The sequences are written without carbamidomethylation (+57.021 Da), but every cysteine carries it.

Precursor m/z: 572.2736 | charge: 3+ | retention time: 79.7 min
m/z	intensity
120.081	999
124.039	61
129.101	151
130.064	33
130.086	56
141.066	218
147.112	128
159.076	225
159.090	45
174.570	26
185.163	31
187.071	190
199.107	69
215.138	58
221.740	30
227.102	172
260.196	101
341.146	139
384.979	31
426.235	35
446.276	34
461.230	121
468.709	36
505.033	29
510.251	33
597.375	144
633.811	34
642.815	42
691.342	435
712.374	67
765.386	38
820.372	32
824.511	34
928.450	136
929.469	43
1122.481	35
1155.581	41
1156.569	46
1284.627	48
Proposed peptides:
  GEFPENITDHEWLK (very high)
Formula: C78H111N19O25
Precursor error: -0.5 ppm
Matched intensity: 79%
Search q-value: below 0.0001
Protein's organism: Bacillus subtilis
Order taken from the database: G1-E2, N6-I7, T8-D9, H10-E11
Fragment matches: {"imm. F": 120.081, "y1-H2O": 129.101, "y1-NH3": 130.086, "y1": 147.112, "a2": 159.076, "imm. W": 159.090, "b2": 187.071, "int PE-CO": 199.107, "int IT": 215.138, "int PE": 227.102, "y2": 260.196, "int PEN": 341.146, "y3": 446.276, "y11^3": 461.230, "y12^3": 510.251, "y10-H2O^2": 633.811, "y10^2": 642.815, "y11^2": 691.342, "y5": 712.374, "y7": 928.450, "b10-H2O": 1122.481, "y9": 1155.581, "y10": 1284.627}

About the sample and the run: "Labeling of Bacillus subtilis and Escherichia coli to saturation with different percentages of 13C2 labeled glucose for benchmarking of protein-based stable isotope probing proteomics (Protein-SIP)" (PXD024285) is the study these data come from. Species listed for the study: Escherichia coli and Bacillus subtilis subsp. subtilis 6051-HGW. Benchmark for protein-based stable isotope probing: Escherichia coli and Bacillus subtilis pure cultures were grown to saturation labeling with glucose in which 0 to 10% was replaced by single-carbon labeled 13C2 glucose (eight levels, triplicate cultures). Proteomes were measured to test algorithms estimating 13C content of peptides. The sample: strain: ATCC 6051; material: cells; medium: Bacillus minimal medium with glucose; treatment: glucose-2-13C labeling; dose: 0% 13C2 glucose (natural abundance). Proteolysis was carried out with trypsin. Fragment spectra were generated by HCD and measured on Q Exactive Plus.